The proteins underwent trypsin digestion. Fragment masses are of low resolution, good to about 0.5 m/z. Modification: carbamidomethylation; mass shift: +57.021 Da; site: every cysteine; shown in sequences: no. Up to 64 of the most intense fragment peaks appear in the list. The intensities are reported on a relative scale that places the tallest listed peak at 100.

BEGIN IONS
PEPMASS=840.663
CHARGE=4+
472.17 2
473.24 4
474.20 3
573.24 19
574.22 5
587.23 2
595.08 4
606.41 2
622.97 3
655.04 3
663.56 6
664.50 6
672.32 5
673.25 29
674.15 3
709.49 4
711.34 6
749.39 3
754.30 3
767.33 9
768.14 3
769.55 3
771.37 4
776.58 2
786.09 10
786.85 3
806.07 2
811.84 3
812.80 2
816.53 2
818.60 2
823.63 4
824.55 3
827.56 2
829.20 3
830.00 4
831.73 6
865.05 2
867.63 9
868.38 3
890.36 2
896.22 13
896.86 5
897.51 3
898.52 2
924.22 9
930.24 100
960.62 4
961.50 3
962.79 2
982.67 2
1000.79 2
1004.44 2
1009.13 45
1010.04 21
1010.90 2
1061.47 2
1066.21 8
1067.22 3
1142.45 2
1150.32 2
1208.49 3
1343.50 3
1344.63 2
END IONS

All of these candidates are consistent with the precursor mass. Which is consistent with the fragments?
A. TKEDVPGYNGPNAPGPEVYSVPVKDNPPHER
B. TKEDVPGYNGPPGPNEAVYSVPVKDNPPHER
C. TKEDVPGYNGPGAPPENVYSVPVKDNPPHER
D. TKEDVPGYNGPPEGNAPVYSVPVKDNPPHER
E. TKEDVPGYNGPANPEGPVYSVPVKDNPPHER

Chosen: E (TKEDVPGYNGPANPEGPVYSVPVKDNPPHER). Totals of matched b and y ions: 22 for A, 17 for B, 17 for C, 18 for D and 26 for E.

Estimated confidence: 99%
Ions assigned:
ion	m/z
y26^3	930.24
y18^2	1009.13
y18^3	673.25
b5	573.24
y16^2	896.22
y15^2	867.63
y26-H2O^3 or y26-NH3^3	924.22
y21^3	767.33
y19^2	1066.21
b5 13C	574.22
y17^2	960.62
b13	1343.50
y6	749.39
b8	890.36
y21^2	1150.32
b10	1061.47
b9	1004.44
b13 13C	1344.63